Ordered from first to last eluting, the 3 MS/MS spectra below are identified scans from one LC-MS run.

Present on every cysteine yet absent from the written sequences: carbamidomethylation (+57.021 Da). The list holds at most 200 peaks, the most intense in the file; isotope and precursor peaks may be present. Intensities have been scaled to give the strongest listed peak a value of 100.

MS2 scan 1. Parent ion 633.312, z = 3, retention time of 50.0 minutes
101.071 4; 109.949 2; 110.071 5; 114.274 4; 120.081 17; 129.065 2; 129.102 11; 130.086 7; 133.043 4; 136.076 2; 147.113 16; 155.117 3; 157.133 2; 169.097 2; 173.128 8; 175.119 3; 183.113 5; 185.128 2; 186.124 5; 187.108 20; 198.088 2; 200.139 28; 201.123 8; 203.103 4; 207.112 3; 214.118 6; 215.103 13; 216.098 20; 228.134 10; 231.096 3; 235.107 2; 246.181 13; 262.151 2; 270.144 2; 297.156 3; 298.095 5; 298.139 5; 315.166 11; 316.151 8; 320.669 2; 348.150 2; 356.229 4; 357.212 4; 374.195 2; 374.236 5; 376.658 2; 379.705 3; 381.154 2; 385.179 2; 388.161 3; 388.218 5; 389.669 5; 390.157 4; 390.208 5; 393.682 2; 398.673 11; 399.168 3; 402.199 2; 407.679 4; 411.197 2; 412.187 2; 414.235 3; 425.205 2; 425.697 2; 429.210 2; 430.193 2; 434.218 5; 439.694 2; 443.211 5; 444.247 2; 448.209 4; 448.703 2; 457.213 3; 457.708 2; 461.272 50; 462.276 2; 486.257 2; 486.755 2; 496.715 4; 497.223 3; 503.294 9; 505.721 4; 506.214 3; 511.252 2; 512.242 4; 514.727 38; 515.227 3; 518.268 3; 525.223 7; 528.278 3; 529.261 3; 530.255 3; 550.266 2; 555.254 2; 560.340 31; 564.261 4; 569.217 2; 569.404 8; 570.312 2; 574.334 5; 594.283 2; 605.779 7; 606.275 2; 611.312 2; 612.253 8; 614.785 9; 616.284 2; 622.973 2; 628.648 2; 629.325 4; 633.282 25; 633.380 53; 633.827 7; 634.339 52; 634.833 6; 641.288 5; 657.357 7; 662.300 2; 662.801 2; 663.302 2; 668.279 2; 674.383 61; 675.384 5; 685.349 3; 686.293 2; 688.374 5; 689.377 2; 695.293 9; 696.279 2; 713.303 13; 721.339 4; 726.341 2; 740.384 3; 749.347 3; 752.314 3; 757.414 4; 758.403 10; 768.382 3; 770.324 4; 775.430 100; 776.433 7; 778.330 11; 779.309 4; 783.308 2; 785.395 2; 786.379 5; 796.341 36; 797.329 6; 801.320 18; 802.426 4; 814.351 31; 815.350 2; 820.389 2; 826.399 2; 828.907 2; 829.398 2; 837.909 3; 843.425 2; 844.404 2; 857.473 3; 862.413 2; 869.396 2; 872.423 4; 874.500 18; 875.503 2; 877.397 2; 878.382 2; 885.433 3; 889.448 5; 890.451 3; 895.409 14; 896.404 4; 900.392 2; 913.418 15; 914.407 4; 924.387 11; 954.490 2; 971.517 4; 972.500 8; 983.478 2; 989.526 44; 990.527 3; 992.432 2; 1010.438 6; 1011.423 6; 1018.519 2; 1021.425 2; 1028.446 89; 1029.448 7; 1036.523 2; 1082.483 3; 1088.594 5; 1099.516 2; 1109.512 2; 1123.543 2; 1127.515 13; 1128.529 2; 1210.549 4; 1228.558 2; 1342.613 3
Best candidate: TESKDTISFSNNAIQSR, 90%
Calculated mass: 1896.9177 Da; Cleavages seen: 12 of 16
Ions assigned: 101.071 [Imm-Q]; 120.081 [Imm-F]; 175.119 [y1]; 203.103 [a2]; 215.103 [b4-NH3²⁺]; 231.096 [b2]; 262.151 [y2]; 390.208 [y3]; 503.294 [y4]; 574.334 [y5]; 605.779 [b11²⁺]; 662.300 [b6]; 662.801 [b12²⁺]; 663.302 [b12²⁺ isotope]; 688.374 [y6]; 689.377 [y6 isotope]; 785.395 [y7-NH3]; 802.426 [y7]; 844.404 [b8-H2O]; 862.413 [b8]; 872.423 [y8-NH3]; 889.448 [y8]; 890.451 [y8 isotope]; 1018.519 [y9-H2O]; 1036.523 [y9]; 1123.543 [y10]; 1210.549 [b11]

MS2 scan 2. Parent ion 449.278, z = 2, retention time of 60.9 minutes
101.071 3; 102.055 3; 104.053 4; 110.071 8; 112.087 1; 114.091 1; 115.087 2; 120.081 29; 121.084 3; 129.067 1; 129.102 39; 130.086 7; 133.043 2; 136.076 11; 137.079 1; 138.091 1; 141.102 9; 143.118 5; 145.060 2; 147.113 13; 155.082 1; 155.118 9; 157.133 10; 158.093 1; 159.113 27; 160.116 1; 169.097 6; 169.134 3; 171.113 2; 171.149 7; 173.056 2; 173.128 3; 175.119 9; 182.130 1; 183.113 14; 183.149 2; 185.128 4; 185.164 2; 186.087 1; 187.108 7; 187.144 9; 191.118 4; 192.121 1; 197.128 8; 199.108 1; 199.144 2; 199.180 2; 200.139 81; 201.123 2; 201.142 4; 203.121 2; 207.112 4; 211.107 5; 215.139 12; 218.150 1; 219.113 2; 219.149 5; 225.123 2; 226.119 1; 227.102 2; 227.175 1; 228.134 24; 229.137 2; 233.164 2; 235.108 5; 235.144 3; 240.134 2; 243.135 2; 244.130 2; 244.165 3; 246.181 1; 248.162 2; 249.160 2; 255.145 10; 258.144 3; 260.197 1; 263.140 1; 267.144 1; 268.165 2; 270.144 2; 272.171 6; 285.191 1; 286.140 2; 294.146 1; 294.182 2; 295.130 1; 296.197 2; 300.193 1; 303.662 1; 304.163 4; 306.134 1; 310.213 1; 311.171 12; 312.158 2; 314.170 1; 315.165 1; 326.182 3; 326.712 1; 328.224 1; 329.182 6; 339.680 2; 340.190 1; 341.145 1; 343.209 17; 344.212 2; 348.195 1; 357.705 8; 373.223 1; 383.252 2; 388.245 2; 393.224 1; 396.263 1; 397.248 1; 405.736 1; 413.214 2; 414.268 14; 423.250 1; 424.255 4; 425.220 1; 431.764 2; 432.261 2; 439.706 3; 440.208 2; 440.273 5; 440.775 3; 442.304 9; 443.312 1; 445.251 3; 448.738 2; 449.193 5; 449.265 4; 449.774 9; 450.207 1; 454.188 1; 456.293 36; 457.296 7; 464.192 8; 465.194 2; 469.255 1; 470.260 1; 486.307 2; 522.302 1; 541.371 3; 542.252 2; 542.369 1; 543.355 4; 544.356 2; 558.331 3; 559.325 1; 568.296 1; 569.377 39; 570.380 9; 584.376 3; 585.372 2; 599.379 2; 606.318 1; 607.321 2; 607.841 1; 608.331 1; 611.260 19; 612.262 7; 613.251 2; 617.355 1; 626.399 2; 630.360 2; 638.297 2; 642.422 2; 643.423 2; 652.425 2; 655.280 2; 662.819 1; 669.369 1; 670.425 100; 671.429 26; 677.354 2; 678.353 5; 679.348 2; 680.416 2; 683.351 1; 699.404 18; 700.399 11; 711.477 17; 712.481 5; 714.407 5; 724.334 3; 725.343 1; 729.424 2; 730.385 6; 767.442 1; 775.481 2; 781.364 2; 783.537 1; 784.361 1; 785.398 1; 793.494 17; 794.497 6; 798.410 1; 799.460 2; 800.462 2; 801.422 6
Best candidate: NLTLIAPR, 99%
Calculated mass: 896.5444 Da; Cleavages seen: 6 of 7
Ions assigned: 112.087 [Imm-R-NH3]; 141.102 [internal AP-CO]; 157.133 [internal IA-CO]; 158.093 [y1-NH3]; 169.097 [internal AP]; 175.119 [y1]; 185.128 [internal IA]; 187.144 [internal LT-CO]; 197.128 [internal LT-H2O]; 199.180 [internal LI-CO]; 200.139 [a2]; 201.142 [a2 isotope]; 211.107 [b2-NH3]; 215.139 [internal LT]; 227.175 [internal LI]; 228.134 [b2]; 229.137 [b2 isotope]; 255.145 [y2-NH3]; 272.171 [y2]; 285.191 [y5²⁺]; 310.213 [internal LTL-H2O]; 311.171 [b3-H2O]; 312.158 [b3-NH3]; 326.182 [y3-NH3]; 326.712 [y6-H2O²⁺]; 328.224 [internal LTL]; 329.182 [b3]; 343.209 [y3]; 344.212 [y3 isotope]; 383.252 [y7-H2O²⁺]; 424.255 [b4-H2O]; 440.273 [precursor-H2O²⁺]; 440.775 [precursor-H2O²⁺ isotope]; 456.293 [y4]; 457.296 [y4 isotope]; 569.377 [y5]; 570.380 [y5 isotope]; 670.425 [y6]; 671.429 [y6 isotope]

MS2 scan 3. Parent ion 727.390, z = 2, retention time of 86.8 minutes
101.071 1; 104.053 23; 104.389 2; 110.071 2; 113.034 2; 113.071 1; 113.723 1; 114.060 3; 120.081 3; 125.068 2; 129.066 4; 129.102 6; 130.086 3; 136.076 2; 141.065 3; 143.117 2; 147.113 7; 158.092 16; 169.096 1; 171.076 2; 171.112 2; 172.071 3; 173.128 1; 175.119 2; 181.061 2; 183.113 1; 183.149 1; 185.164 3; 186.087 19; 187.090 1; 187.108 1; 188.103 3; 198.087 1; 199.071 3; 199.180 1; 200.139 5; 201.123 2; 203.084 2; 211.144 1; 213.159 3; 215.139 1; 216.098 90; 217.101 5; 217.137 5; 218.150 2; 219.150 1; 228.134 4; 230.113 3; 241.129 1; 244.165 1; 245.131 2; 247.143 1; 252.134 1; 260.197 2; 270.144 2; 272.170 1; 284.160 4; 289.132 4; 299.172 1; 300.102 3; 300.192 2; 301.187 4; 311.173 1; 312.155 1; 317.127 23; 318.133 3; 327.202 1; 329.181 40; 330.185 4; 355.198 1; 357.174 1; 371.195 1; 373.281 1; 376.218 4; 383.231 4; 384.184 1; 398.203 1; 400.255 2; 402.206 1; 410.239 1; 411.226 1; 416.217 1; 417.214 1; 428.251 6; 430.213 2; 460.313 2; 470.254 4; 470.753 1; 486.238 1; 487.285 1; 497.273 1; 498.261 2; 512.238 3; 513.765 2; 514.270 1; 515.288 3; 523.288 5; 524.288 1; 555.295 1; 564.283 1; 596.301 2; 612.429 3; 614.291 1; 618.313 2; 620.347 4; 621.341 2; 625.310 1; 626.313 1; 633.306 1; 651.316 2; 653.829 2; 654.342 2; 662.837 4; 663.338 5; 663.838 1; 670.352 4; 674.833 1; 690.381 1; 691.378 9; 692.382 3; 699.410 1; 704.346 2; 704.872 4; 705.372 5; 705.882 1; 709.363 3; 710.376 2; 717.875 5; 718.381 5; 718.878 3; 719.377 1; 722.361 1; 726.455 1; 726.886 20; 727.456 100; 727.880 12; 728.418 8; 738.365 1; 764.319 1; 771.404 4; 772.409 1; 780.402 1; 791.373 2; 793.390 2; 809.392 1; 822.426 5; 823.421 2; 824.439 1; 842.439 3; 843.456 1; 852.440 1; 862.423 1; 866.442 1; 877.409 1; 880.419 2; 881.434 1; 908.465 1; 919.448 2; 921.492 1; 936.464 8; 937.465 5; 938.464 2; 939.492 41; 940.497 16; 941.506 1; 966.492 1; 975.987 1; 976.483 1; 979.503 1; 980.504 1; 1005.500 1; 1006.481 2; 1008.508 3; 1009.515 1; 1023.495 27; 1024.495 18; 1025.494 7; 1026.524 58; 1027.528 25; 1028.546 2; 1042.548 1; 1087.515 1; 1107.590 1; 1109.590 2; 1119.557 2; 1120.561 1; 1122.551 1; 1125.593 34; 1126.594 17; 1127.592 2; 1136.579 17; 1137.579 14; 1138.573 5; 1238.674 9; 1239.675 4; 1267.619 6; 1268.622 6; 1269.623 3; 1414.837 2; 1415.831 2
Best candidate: TNIVSPATFFSAAK, 99%
Calculated mass: 1452.7613 Da; Cleavages seen: 11 of 13
Ions assigned: 120.081 [Imm-F]; 129.102 [y1-H2O]; 130.086 [y1-NH3]; 147.113 [y1]; 169.096 [internal PA]; 185.164 [internal IV-CO]; 187.108 [internal VS]; 188.103 [a2]; 198.087 [b2-H2O]; 199.071 [b2-NH3]; 200.139 [y2-H2O]; 201.123 [y2-NH3]; 213.159 [internal IV]; 216.098 [b2]; 217.101 [b2 isotope]; 218.150 [y2]; 228.134 [internal NI]; 230.113 [internal SAA]; 252.134 [internal PAT-H2O]; 270.144 [internal PAT]; 284.160 [internal VSP]; 300.192 [internal IVS]; 301.187 [a3]; 311.173 [b3-H2O]; 312.155 [b3-NH3]; 327.202 [internal NIV]; 329.181 [b3]; 330.185 [b3 isotope]; 355.198 [internal VSPA]; 357.174 [internal SPAT]; 376.218 [y4]; 400.255 [a4]; 410.239 [b4-H2O]; 411.226 [b4-NH3]; 417.214 [internal PATF]; 428.251 [b4]; 470.254 [y9²⁺]; 470.753 [y9²⁺ isotope]; 497.273 [b5-H2O]; 498.261 [b5-NH3]; 513.765 [y10²⁺]; 514.270 [y10²⁺ isotope]; 523.288 [y5]; 524.288 [y5 isotope]; 564.283 [internal PATFF]; 651.316 [internal PATFFS]; 670.352 [y6]; 718.381 [precursor-H2O²⁺]; 718.878 [precursor-H2O²⁺ isotope]; 719.377 [precursor-H2O²⁺ 2nd isotope]; 771.404 [y7]; 772.409 [y7 isotope]; 842.439 [y8]; 939.492 [y9]; 940.497 [y9 isotope]; 941.506 [y9 2nd isotope]; 1008.508 [y10-H2O]; 1009.515 [y10-H2O isotope]; 1026.524 [y10]; 1027.528 [y10 isotope]; 1107.590 [y11-H2O]; 1125.593 [y11]; 1126.594 [y11 isotope]; 1127.592 [y11 2nd isotope]; 1238.674 [y12]; 1239.675 [y12 isotope]
Probably co-isolated: NAMLSNMACSLIK, 2+, precursor 726.85. Ions: 186.087 [b2]; 260.197 [y2]; 317.127 [b3]; 373.281 [y3]; 430.213 [b4]; 460.313 [y4]; 620.347 [y5]; 691.378 [y6]; 822.426 [y7]; 936.464 [y8]; 1023.495 [y9]; 1136.579 [y10]; 1267.619 [y11]

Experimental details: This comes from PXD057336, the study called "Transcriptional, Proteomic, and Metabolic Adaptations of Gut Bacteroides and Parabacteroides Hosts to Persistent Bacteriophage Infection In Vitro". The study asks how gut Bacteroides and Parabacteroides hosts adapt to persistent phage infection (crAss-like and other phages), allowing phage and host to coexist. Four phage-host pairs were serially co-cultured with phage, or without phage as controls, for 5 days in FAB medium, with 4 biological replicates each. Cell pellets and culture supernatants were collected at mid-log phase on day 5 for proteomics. Proteolytic enzyme: trypsin. How were the spectra acquired? On Orbitrap Exploris 480, using HCD.